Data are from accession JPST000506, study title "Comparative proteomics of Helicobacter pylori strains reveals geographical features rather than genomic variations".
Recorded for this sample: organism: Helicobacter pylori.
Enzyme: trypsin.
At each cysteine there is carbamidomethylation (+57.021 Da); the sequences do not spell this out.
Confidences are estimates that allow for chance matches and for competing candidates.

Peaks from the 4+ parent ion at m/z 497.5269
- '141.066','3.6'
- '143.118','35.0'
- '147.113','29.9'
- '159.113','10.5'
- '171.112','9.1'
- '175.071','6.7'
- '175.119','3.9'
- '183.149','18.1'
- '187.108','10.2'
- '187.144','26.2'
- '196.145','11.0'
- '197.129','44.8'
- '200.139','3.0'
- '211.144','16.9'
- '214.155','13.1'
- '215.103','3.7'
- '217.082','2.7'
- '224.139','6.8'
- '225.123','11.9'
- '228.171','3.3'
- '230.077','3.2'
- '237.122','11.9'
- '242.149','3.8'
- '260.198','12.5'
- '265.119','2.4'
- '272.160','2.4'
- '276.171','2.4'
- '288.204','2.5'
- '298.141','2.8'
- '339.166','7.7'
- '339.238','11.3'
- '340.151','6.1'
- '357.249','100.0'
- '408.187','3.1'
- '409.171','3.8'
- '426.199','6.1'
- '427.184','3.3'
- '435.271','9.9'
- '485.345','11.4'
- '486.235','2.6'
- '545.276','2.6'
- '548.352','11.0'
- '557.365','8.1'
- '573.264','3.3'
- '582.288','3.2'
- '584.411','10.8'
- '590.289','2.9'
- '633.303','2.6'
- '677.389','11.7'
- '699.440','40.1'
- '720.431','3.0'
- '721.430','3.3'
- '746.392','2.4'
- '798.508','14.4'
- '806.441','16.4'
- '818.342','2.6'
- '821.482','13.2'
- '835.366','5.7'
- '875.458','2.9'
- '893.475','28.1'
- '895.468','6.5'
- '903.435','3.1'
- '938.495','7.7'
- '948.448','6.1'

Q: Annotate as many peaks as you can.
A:
y1 147.113
y2 260.198
y3 357.249
y4 485.345
y5 584.411
y6 699.440
y7 798.508
b2 242.149
y3-H2O 339.238
b2-H2O 224.139
b2-NH3 225.123
b3-H2O 339.166
b3-NH3 340.151
b4-H2O 426.199
b4-NH3 427.184
b5-H2O 573.264
a2 214.155
int(PL-CO) 183.149
int(PL) 211.144
int(VD) 215.103
int(VK) 228.171
int(DN) 230.077
int(FK) 276.171

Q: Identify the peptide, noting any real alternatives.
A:
1. QLDSFKQDNLVDVKPLK - very high
Likely interfering peptide: VSEELFLR/2 at m/z 496.77, with y1 175.119, b2 187.108, y2 288.204, y3 435.271, y4 548.352, y6 806.441, y7 893.475